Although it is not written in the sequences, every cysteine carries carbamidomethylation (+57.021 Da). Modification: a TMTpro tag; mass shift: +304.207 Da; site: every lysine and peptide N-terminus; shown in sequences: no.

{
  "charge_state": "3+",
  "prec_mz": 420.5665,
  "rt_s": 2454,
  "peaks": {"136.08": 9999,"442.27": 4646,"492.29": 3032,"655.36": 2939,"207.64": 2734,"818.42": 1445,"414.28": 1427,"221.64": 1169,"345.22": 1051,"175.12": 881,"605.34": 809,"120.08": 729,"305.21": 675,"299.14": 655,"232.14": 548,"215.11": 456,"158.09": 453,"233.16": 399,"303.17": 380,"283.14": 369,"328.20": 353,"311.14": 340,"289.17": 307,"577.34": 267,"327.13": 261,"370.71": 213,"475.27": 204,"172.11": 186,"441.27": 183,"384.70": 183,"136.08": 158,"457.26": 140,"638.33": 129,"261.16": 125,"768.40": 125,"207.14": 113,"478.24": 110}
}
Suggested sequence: HYYFLGR
Reliability: 0.99
Modifications: only the fixed ones
Elemental formula: C55[13C]7H87N13[15N]2O13
Calculated monoisotopic mass: 1258.6783 Da
Precursor error: -0.5 ppm
Cleavages seen: 6 of 6
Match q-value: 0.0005
Source protein: Ubiquitin-protein ligase E3C (Ube3c, Q80U95)
Position in protein: 817-823
Order taken from the database: none
Peaks accounted for: 136.08 -> immonium Y; 442.27 -> b1; 492.29 -> y4; 655.36 -> y5; 818.42 -> y6; 414.28 -> a1; 221.64 -> b1(2+); 345.22 -> y3; 175.12 -> y1; 605.34 -> b2; 120.08 -> immonium F; 305.21 -> intact tag; 299.14 -> internal YY-CO; 232.14 -> y2; 215.11 -> y2-NH3; 158.09 -> y1-NH3; 233.16 -> internal FL-CO; 303.17 -> b2(2+); 283.14 -> internal YF-CO; 328.20 -> y3-NH3; 311.14 -> internal YF; 577.34 -> a2; 327.13 -> internal YY; 475.27 -> y4-NH3; 384.70 -> b3(2+); 638.33 -> y5-NH3; 261.16 -> internal FL; 768.40 -> b3

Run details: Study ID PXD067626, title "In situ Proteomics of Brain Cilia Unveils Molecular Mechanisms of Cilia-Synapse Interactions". This sample is of Mus musculus origin. Conditions of this sample: extract: streptavidin-enriched biotinylated proteins; fraction: fraction 9. Protease used: trypsin. The spectra were recorded with HCD fragmentation.